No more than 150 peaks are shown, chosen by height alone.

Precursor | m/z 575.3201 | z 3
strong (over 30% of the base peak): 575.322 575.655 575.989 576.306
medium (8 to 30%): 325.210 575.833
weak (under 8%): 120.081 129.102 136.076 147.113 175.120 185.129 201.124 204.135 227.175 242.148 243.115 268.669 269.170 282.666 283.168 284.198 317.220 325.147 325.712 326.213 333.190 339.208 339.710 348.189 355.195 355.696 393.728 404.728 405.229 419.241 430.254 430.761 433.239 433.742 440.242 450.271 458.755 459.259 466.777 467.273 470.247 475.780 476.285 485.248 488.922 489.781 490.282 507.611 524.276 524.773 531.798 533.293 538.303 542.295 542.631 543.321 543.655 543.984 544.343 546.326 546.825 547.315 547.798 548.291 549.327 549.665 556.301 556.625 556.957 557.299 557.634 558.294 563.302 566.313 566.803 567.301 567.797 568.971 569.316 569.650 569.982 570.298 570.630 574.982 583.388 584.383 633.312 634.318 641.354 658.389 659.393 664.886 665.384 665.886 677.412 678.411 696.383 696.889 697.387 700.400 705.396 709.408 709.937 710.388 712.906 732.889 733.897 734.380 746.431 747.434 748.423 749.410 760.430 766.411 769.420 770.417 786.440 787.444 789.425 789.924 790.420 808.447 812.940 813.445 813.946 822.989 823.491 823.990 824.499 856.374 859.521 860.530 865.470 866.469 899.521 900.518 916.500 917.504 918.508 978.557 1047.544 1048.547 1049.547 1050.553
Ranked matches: {"VPRNPIMGLLYHWK": "confident"}
Mods: none
Formula: C82H126N22O17S
Calculated mass: 1722.9392 Da
Explained intensity: 70%
Identified fragments: y1-H2O at 129.102, Imm-Y at 136.076, y1 at 147.113, b5^2 at 282.666, b5^2+i at 283.168, int GLL at 284.198, y2 at 333.190, b6^2 at 339.208, b6^2+i at 339.710, b7^2 at 404.728, b7^2+i at 405.229, b8^2 at 433.239, b8^2+i at 433.742, y7^2 at 458.755, y7^2+i at 459.259, b4 at 467.273, y3 at 470.247, b9^2 at 489.781, b9^2+i at 490.282, y8^2 at 524.276, y8^2+i at 524.773, y13^3 at 542.295, y13^3+i at 542.631, b10^2 at 546.326, b10^2+i at 546.825, p-H2O^3 at 569.316, p-NH3^3 at 569.650, p-NH3^3+i at 569.982, p^3 at 575.322, p^3+i at 575.655, p^3+2i at 575.989, y4 at 633.312, y4+i at 634.318, b6 at 677.412, b6+i at 678.411, b12^2 at 696.383, b12^2+i at 696.889, b12^2+2i at 697.387, b13^2 at 789.425, b13^2+i at 789.924, b13^2+2i at 790.420, b7 at 808.447, y13^2 at 812.940, y13^2+i at 813.445, y13^2+2i at 813.946, b8 at 865.470, b8+i at 866.469, y7 at 916.500, y7+i at 917.504, y7+2i at 918.508, b9 at 978.557, y8 at 1047.544, y8+i at 1048.547, y8+2i at 1049.547, y8+3i at 1050.553

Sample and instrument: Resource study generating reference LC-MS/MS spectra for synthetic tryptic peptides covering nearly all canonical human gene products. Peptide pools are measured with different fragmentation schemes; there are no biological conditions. Which fragmentation method? HCD. These are synthetic peptides, not a digest.